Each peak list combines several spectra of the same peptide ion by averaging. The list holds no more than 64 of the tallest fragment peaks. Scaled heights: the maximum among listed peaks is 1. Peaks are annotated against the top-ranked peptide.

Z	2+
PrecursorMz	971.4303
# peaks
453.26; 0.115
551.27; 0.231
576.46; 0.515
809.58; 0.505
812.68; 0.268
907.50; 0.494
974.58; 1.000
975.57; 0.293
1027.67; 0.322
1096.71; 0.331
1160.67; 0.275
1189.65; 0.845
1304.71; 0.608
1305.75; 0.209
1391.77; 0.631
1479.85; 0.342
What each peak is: y6 576.46 | y10 974.58 | y12 +QS 1189.65 | y13 +D 1304.71 | y14 +S 1391.77 | b5 551.27 | y10 13C 975.57 | y13 13C 1305.75
Leading candidate: SNFDSSDQSANVNVASGSR
Estimated confidence: highly likely, 90%
Elemental formula: C76H120N26O34 | Order not fixed by the main ion series: S1-S5, Q8-S9, A10-N13, V14-R19

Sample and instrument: This sample is of Zea mays origin. Fragmented by HCD. MS2 resolution: low (0.5 m/z tolerance).